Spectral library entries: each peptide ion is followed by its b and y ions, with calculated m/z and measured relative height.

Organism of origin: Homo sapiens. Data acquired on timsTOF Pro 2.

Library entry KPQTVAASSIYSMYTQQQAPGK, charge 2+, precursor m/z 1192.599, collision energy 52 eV
301.187 = 880 y3
354.214 = 868 b3
372.224 = 887 y4
554.330 = 169 b5
625.367 = 612 b6
628.341 = 599 y6
696.404 = 150 b7
783.436 = 356 b8
857.448 = 343 y8
983.552 = 375 b10
1020.511 = 999 y9
1233.647 = 362 b12

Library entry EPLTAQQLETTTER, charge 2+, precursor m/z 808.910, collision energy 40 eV
304.162 = 673 y2
405.209 = 901 y3
441.234 = 364 b4
506.257 = 237 y4
512.271 = 38 b5
607.305 = 309 y5
640.330 = 432 b6
736.347 = 533 y6
768.389 = 313 b7
849.431 = 520 y7
881.473 = 542 b8
977.490 = 584 y8
1105.548 = 999 y9
1176.585 = 356 y10
1212.611 = 165 b11
1277.633 = 190 y11

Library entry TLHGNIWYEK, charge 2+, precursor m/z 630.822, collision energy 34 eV
276.155 = 793 y2
352.198 = 999 b3
439.219 = 646 y3
523.262 = 573 b5
625.298 = 881 y4
636.346 = 617 b6
822.426 = 330 b7
852.425 = 433 y6
909.446 = 925 y7
985.489 = 411 b8
1046.505 = 257 y8
1159.589 = 367 y9

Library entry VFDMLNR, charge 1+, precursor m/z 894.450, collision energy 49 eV
362.171 = 503 b3
402.246 = 289 y3
493.212 = 999 b4
533.286 = 574 y4
648.313 = 376 y5

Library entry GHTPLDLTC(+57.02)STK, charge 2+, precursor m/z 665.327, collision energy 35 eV
296.135 = 999 b3
495.223 = 282 y4
596.271 = 583 y5
621.299 = 273 b6
709.355 = 476 y6
824.382 = 351 y7
937.466 = 143 y8
995.461 = 268 b9
1034.519 = 264 y9
1135.566 = 264 y10